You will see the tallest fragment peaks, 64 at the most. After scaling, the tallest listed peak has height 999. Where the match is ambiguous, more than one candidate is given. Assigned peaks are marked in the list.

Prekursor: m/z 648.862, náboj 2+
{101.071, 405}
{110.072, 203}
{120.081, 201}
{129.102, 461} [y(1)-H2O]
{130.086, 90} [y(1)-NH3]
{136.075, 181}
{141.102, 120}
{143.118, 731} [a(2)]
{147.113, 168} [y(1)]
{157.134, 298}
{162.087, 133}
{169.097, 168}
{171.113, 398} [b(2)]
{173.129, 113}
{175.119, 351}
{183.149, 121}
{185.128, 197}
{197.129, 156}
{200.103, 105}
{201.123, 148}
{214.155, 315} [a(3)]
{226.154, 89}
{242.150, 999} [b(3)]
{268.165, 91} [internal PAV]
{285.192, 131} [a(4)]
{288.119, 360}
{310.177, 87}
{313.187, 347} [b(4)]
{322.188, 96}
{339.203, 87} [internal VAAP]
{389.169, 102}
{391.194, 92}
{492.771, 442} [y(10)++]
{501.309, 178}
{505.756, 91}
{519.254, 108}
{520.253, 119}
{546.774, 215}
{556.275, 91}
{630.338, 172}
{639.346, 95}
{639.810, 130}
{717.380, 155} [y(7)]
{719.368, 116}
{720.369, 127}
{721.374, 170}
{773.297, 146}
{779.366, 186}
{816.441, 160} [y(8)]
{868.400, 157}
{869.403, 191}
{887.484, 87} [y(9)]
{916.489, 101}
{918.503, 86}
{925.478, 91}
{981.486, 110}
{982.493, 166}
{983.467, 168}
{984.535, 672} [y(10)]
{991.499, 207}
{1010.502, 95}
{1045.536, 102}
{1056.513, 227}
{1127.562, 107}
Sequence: AVAAPAVSQ[Deamidated]PVASK - secure, 98%
Chemical formula: C57H97N15O19; Theoretical neutral mass: 1295.7085 Da; Neutral mass: 1295.709 Da; Order not fixed by the main ion series: A1-V2, S8-S13

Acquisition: Proteolysis: trypsin. Acquisition details: instrument Q Exactive, fragmentation HCD.